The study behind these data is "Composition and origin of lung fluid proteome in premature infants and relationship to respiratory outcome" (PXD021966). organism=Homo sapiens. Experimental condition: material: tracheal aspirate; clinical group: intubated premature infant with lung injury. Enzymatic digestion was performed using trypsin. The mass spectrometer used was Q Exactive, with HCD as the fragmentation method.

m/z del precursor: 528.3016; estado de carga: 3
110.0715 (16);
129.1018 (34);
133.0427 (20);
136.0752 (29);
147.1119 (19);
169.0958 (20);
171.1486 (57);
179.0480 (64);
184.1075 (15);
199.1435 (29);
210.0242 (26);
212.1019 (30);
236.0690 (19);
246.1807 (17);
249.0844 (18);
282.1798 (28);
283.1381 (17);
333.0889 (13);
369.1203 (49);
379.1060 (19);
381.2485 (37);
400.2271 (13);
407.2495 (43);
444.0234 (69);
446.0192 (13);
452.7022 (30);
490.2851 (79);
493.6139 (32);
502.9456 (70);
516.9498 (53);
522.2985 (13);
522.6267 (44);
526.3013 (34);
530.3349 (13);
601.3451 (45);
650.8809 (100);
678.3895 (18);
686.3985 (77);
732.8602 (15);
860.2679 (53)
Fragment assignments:
110.0715: immonium H
184.1075: a2
212.1019: b2
283.1381: b3
400.2271: y3
490.2851: y13^3+
522.2985: prec-H2O^3+
522.6267: prec-NH3^3+
601.3451: y10^2+
650.8809: y11^2+
686.3985: y12^2+
Rank 1: NPAVVRPHAQIPQR
Match probability: 70%
Observed mass: 1581.883 Da